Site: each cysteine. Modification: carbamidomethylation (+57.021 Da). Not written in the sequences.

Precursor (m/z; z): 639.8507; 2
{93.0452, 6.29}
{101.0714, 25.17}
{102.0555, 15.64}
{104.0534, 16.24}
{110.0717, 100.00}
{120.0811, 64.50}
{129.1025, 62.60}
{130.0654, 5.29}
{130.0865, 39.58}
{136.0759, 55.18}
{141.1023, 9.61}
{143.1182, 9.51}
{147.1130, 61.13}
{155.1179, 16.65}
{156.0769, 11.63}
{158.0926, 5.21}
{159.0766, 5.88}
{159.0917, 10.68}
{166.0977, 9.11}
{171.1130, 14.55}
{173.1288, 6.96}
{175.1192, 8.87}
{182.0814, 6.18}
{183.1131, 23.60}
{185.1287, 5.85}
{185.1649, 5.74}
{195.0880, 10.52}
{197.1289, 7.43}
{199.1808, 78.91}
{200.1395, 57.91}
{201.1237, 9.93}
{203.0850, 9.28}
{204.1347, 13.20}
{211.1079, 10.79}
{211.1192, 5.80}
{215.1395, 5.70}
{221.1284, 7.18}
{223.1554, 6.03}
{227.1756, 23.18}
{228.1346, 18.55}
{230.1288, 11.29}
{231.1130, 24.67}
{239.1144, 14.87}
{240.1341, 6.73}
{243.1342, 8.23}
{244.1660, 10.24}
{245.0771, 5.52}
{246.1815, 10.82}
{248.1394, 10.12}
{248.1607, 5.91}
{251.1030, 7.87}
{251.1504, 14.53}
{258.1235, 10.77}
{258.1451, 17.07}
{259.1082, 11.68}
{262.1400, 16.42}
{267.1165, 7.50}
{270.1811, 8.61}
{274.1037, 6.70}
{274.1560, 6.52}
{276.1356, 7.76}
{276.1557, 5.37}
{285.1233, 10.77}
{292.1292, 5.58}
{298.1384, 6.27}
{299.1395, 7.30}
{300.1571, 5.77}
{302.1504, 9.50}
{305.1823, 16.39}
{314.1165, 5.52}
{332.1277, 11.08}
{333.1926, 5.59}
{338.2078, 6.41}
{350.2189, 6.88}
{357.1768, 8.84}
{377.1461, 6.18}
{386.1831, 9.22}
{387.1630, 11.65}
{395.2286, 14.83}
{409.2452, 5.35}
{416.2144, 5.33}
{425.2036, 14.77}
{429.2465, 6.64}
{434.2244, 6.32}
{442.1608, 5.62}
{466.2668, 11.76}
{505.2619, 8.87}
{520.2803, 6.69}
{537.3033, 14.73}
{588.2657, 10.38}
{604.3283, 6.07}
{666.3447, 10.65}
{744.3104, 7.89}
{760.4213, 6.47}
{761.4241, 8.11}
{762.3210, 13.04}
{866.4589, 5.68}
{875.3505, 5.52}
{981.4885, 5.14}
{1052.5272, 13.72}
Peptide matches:
  IIADSIEAGYVK, toss-up
  LIADSIEAGYVK, toss-up
The sequence fits with Ile and with Leu.
Fragment annotation under the best match: 102.0555 Imm-E, 129.1025 y1-H2O, 130.0865 y1-NH3, 136.0759 Imm-Y, 147.1130 y1, 199.1808 a2, 227.1756 b2, 246.1815 y2, 274.1037 int ADS, 292.1292 int AGY, 300.1571 int IAD, 395.2286 b4-H2O, 409.2452 y3, 466.2668 y4, 520.2803 y5-NH3, 537.3033 y5, 666.3447 y6, 761.4241 y7-H2O, 866.4589 y8, 981.4885 y9, 1052.5272 y10
Likely co-fragmented peptide: QFQIGVVAETGK (2+, m/z 638.85): 204.1347 y2, 276.1356 b2, 305.1823 y3, 434.2244 y4, 505.2619 y5, 604.3283 y6, 760.4213 y8

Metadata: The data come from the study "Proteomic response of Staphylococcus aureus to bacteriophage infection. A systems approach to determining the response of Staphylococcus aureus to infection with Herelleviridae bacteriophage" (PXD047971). Material from Staphylococcus aureus was analysed. Sample details: strain: SA191REV (sequence type 239); material: cells; medium: LB. Protease used: trypsin. Instrument for these spectra: Q Exactive HF.